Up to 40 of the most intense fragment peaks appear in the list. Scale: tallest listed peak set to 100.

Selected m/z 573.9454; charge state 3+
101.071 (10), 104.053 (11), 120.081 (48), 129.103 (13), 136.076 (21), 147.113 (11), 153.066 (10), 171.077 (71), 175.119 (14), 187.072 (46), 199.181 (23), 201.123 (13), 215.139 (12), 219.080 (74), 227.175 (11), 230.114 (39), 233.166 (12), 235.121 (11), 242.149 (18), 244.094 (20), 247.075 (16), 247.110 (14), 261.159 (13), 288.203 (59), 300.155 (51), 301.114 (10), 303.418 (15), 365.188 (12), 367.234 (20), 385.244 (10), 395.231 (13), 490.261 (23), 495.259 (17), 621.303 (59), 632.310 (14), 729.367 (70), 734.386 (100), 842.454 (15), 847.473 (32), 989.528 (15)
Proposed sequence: DMNEGALFLPHFNSK - 99%
Precursor mass error: +3.3 ppm
Share of listed intensity explained: 32%
Bond coverage: 7 of 14
Termini: one end was not made by the enzyme
Order not shown by the fragments: D1-M2, N3-L7, F12-S14
Assignments: 104.053 [imm. M], 120.081 [imm. F], 129.103 [y1-H2O], 147.113 [y1], 219.080 [a2], 242.149 [internal GAL], 247.075 [b2], 301.114 [internal NEG], 365.188 [y6++], 495.259 [y4], 632.310 [y5], 729.367 [y6], 842.454 [y7], 989.528 [y8]

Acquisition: The proteins underwent trypsin digestion. MS2 fragmentation method: HCD.